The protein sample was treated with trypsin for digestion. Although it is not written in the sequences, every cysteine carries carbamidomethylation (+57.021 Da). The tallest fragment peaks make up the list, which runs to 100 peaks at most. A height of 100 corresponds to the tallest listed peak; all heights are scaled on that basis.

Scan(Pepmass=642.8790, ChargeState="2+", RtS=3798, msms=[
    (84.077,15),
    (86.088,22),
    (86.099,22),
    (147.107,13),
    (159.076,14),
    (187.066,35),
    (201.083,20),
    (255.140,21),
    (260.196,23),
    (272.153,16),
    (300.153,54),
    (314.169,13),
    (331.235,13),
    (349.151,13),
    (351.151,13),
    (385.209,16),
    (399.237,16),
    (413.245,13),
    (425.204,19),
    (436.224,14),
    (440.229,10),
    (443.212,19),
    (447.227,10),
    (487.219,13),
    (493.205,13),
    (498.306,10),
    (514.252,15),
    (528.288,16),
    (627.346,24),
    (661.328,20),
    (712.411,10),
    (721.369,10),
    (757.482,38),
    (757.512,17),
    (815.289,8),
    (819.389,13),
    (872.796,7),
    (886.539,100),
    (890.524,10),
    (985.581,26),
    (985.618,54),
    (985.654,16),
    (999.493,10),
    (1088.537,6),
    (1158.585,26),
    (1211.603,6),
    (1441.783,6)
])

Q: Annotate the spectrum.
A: 147.11: y1, 260.20: y2, 331.24: y3, 757.48: y7, 886.54: y8, 985.58: y9, 187.07: b2, 300.15: b3, 399.24: b4, 159.08: a2, 272.15: a3, 201.08: int(EA), 314.17: int(IEA), 385.21: int(EAIA), 443.21: int(EIEA), 86.10: L/I immonium

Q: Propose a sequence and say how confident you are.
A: DALVEIEAIAIK (near certain)

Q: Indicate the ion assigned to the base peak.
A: At m/z 886.539: y8, corresponding to the last 8 residues (EIEAIAIK), charge 1+.

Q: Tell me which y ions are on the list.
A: y1, y2, y3, y7, y8 and y9.

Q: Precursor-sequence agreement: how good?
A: Calculation gives m/z 642.8741, hence an error of +7.6 ppm.

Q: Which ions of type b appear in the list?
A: b2, b3 and b4.